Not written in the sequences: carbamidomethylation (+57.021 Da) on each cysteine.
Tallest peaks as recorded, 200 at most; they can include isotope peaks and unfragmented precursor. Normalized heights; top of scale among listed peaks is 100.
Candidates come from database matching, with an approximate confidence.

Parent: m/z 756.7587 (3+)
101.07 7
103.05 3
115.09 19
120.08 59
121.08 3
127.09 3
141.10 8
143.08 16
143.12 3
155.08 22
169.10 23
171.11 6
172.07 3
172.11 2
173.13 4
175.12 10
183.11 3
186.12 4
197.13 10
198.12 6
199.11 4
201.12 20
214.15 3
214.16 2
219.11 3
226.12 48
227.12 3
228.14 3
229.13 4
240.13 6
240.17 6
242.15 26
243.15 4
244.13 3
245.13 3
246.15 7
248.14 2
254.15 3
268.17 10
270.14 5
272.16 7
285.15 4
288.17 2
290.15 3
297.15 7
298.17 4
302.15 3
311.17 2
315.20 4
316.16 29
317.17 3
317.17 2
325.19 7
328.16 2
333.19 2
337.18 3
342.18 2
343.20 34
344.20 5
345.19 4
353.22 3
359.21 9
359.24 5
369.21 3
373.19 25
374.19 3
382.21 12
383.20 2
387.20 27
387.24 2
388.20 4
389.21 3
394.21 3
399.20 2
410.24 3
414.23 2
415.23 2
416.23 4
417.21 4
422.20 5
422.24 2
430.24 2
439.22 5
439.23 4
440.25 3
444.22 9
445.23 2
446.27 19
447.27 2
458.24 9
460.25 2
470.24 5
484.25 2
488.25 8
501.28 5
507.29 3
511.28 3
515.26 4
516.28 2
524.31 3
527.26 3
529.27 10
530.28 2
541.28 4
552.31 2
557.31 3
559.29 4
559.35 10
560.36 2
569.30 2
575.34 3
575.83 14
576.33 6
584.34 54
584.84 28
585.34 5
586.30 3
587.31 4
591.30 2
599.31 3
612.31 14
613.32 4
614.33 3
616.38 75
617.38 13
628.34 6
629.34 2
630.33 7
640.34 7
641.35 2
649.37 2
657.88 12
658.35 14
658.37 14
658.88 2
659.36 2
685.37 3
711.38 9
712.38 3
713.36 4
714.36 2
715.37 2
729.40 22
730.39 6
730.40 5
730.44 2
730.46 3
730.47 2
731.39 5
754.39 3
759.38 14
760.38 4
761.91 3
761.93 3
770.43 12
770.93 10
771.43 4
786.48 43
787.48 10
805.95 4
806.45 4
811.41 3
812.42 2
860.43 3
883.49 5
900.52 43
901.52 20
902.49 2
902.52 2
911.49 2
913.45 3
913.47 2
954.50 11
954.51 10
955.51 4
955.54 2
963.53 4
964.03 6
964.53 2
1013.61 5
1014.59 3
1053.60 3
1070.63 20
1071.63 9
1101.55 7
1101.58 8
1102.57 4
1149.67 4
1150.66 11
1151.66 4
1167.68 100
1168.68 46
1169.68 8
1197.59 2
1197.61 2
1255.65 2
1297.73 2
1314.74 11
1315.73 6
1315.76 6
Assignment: AAVTPAFAPQFPGLNGLGLSIAR
Certainty: 50%
Other contenders: AAVTPAFAPQFPGLNGLGLSLAR (50%)
Neutral mass: 2267.254 Da
Annotation under the best match: 1167.68 y12, 616.38 y6, 120.08 immonium F, 584.34 y12^2+, 226.12 int PQ, 1168.68 y12 isotope, 900.52 y9, 786.48 y8, 343.20 b4, 316.16 int PAF, 584.84 y12^2+ isotope, 387.20 int PAFA, 242.15 b3, 373.19 int PQF, 169.10 int PA, 155.08 int PG, 201.12 int VT, 901.52 y9 isotope, 1070.63 y11, 446.27 y4, 115.09 a2, 143.08 b2, 658.37 y13^2+ isotope, 612.31 int PAFAPQ, 658.35 b7, 575.83 y12-NH3^2+, 617.38 y6 isotope, 657.88 y13^2+, 770.43 y15^2+, 382.21 int PGLN, 954.50 b10, 1150.66 y12-NH3, 1314.74 y13, 770.93 y15^2+ isotope, 175.12 y1, 268.17 int PGL, 954.51 y19-H2O^2+, 559.35 y5, 787.48 y8 isotope, 711.38 b8-H2O, 1071.63 y11 isotope, 444.22 int FAPQ, 1101.58 b11, 141.10 int PA-CO, 1169.68 y12 2nd isotope, 325.19 b4-H2O, 640.34 b7-H2O, 272.16 int AVT, 297.15 int APQ, 246.15 y2, 101.07 immonium Q, 198.12 int PQ-CO, 1315.73 y13 isotope, 1315.76 y13 isotope, 964.03 y19^2+ isotope, 576.33 y12-NH3^2+ isotope, 171.11 int AV, 1013.61 y10, 470.24 int PQFP, 585.34 y12^2+ 2nd isotope, 270.14 int TPA, 883.49 y9-NH3, 439.22 int PGLNG, 344.20 b4 isotope, 359.24 y3, 173.13 int VT-CO, 613.32 int PAFAPQ isotope, 298.17 int VTP, 1151.66 y12-NH3 isotope, 285.15 int GLN, 199.11 int TP, 805.95 y16^2+, 963.53 y19^2+, 388.20 int PAFA isotope, 955.51 b10 isotope, 1149.67 y12-H2O, 229.13 y2-NH3, 771.43 y15^2+ 2nd isotope, 806.45 y16^2+ isotope, 1102.57 b11 isotope, 417.21 int TPAF, 315.20 a4, 527.26 int PQFPG, 614.33 int PAFAPQ 2nd isotope, 183.11 int VT-H2O, 143.12 int AV-CO, 227.12 int PQ isotope, 369.21 int AVTP, 302.15 int FPG, 127.09 int PG-CO, 317.17 int PAF isotope, 761.93 y15-NH3^2+, 172.07 int NG, 245.13 int FP, 511.28 b6, 575.34 y12-H2O^2+, 254.15 int AVT-H2O, 712.38 b8-H2O isotope, 1014.59 y10 isotope, 121.08 immonium F isotope, 290.15 int AFA, 228.14 int LN, 214.15 a3, 219.11 int AF, 374.19 int PQF isotope, 440.25 b5, 1053.60 y11-NH3, 484.25 int PAFAP, 902.52 y9 2nd isotope, 552.31 int PGLNGL, 659.36 b7 isotope, 560.36 y5 isotope, 447.27 y4 isotope, 649.37 y13-NH3^2+, 641.35 b7-H2O isotope, 658.88 y13^2+ 2nd isotope, 422.24 b5-H2O, 964.53 y19^2+ 2nd isotope, 342.18 int GLNG, 1255.65 b13, 415.23 int FPGL, 1297.73 y13-NH3

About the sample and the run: Origin (species): Vitis vinifera. The study optimises a vacuum-infiltration-centrifugation method to extract apoplastic fluid from grapevine leaves for simultaneous proteome and metabolome profiling. Two cultivars, Trincadeira and Regent, were sampled from clonal plants. Proteins were fractionated by 1D gel and digested in-gel. Experimental condition: material: leaf apoplastic fluid; extract: apoplastic proteins, methanol/ammonium acetate precipitated, in-gel trypsin digest. Proteins were proteolysed with trypsin. The mass spectrometer used for acquisition was TripleTOF 6600.